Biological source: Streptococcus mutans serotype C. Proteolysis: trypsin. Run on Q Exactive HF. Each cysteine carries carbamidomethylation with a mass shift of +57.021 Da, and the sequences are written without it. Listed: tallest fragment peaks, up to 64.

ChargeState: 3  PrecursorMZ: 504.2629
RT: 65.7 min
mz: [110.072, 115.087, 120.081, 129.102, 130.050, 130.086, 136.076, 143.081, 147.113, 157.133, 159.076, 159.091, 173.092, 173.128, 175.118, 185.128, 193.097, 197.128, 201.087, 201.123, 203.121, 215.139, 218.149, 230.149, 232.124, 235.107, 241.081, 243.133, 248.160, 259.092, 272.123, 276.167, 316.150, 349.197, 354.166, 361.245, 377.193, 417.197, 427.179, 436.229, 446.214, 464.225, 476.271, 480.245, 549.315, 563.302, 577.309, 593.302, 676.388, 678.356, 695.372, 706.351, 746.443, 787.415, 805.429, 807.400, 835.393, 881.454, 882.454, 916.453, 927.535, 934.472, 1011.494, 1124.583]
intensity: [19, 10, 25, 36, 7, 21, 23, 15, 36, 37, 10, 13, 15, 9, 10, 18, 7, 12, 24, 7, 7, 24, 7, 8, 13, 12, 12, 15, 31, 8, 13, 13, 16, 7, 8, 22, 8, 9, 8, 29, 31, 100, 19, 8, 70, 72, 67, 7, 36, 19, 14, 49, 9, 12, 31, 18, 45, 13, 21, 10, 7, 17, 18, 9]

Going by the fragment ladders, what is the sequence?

The precursor appears at m/z 504.2629 with charge 3+; its neutral mass is 1509.767 Da.

y series, read from the C-terminus, starting from water plus a proton (19.018):
y1 147.113: +128.095 = K
y2 248.160: +101.047 = T
y3 361.245: +113.085 = L/I
y4 476.271: +115.026 = D
y5 563.302: +87.031 = S
y6 676.388: +113.086 = L/I
y7 805.429: +129.041 = E
y8 934.472: +129.043 = E
Step from the last y ion to MH+: 576.30 = an unresolved gap

Start at 1.007 (a proton) and follow the b series from the N-terminus:
b 377.193: +376.186 = an unresolved gap
b 464.225: +87.032 = S
b 577.309: +113.084 = L/I
b 706.351: +129.042 = E
b 835.393: +129.042 = E

Putting the steps together: [376.186]SLEELSDLTK. This is not a full sequence. L is written for L/I.

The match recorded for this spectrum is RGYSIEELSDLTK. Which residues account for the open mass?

RGY weighs 376.186, for the gap of 376.186.
Peptide mass: 1509.767 Da (calculated).

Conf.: firm, 99%
Fragment ions:
mz,ion
129.102,y1-18
130.086,y1-17
136.076,Imm-Y
147.113,y1
173.128,internal SI-28
197.128,internal LT-18
201.123,internal SI
215.139,internal LT
230.149,y2-18
241.081,internal EE-18
243.133,internal IE
248.160,y2
259.092,internal EE
316.150,internal LSD
349.197,a3
361.245,y3
377.193,b3
417.197,internal SDLT
436.229,a4
446.214,b4-18
464.225,b4
476.271,y4
549.315,a5
563.302,y5
577.309,b5
676.388,y6
678.356,a6
706.351,b6
787.415,y7-18
805.429,y7
807.400,a7
835.393,b7
916.453,y8-18
934.472,y8